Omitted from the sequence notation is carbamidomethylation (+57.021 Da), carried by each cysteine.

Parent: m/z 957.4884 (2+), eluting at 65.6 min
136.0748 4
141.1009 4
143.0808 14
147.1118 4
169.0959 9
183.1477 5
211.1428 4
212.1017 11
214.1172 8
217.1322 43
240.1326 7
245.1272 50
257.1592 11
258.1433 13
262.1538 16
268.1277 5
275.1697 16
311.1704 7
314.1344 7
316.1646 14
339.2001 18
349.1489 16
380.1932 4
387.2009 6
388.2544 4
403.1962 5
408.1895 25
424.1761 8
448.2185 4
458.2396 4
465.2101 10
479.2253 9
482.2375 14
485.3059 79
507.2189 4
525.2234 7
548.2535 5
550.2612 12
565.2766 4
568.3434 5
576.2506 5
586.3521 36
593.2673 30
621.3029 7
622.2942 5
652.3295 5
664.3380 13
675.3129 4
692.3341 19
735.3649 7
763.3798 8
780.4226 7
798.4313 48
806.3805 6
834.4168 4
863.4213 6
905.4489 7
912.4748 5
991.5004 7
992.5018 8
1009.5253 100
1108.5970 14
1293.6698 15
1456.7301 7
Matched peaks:
147.1118 y1
275.1697 y2
388.2544 y3
485.3059 y4
586.3521 y5
798.4313 y7
912.4748 y8
1009.5253 y9
1108.5970 y10
1293.6698 y12
1456.7301 y13
143.0808 b2
214.1172 b3
311.1704 b4
458.2396 b5
621.3029 b6
806.3805 b8
905.4489 b9
257.1592 y2-H2O
258.1433 y2-NH3
568.3434 y5-H2O
780.4226 y7-H2O
992.5018 y9-NH3
141.1009 AP-CO internal
169.0959 AP internal
183.1477 PL-CO internal
211.1428 PL internal
212.1017 PN internal
217.1322 PF-CO internal
240.1326 AAP internal
245.1272 PF internal
314.1344 PDT internal
316.1646 APF internal
339.2001 PLQ internal
349.1489 YGQ internal
387.2009 AAPF internal
408.1895 PFY internal
448.2185 YGQV internal
465.2101 PFYG internal
479.2253 APFY internal
593.2673 PFYGQ internal
652.3295 PDTPLQ internal
692.3341 PFYGQV internal
136.0748 Imm-Y
Proposed sequence: AAAPFYGQVPNPDTPLQK (0.99)
Modifications: none; Calculated mass: 1912.9683 Da; Explained intensity: 83%; Backbone bonds with an ion: 14 of 17; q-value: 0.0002; From protein: Dienelactone hydrolase-like enzyme (NITMOv2_1414, A0A0K2GA41); Taxon: Nitrospira moscoviensis; Neutral mass: 1912.962 Da; Residues the ladder does not order: G7-Q8, P12-D13

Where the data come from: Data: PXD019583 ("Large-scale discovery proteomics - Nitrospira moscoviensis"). Origin (species): Nitrospira moscoviensis. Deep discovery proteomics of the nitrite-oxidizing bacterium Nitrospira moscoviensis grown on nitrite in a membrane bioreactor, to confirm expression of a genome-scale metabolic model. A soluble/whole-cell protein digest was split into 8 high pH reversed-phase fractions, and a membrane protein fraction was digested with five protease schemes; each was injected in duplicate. Conditions of this sample: run type: fraction series; strain: M-1; genome: NZ_CP011801.1; material: cells; medium: NOB mineral salts medium with nitrite; setting: membrane bioreactor, steady state; extract: soluble protein fraction, high pH reversed-phase fractionated; fraction: high pH fraction 5. Proteolysis: trypsin. MS instrument: Q Exactive.